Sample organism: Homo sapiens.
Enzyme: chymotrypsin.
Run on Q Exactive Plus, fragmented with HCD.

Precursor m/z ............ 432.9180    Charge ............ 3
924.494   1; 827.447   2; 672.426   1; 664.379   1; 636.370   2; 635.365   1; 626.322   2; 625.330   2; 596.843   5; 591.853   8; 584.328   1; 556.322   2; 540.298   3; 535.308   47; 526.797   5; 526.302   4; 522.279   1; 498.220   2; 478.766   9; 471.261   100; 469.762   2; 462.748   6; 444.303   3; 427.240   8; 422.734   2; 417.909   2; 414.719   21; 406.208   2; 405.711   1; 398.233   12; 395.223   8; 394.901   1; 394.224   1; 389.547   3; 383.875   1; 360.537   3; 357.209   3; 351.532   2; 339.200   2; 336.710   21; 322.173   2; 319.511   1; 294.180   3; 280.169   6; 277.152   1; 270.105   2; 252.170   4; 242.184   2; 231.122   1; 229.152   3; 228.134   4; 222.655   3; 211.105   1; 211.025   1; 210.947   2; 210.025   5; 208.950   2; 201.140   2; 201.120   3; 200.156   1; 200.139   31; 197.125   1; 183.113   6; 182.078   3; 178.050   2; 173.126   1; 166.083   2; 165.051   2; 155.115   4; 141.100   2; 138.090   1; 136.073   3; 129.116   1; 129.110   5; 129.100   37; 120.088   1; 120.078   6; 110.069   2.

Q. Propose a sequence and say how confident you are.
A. NLKPGDVERRL, 0.99

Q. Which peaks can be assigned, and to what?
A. 471.261 y8^2+, 535.308 y9^2+, 200.139 a2, 336.710 y5^2+, 427.240 precursor-NH3^3+, 591.853 y10^2+, 462.748 y8-NH3^2+, 526.797 y9-NH3^2+, 228.134 b2, 526.302 y9-H2O^2+, 357.209 y9^3+, 222.655 y3^2+, 444.303 y3, 422.734 y7^2+, 201.140 a2 M+1, 556.322 y4-NH3, 242.184 LK internal, 625.330 b6, 498.220 PGDVE internal, 339.200 b3-NH3, 394.901 y10^3+, 924.494 y8-NH3, 394.224 y6^2+, 211.105 b2-NH3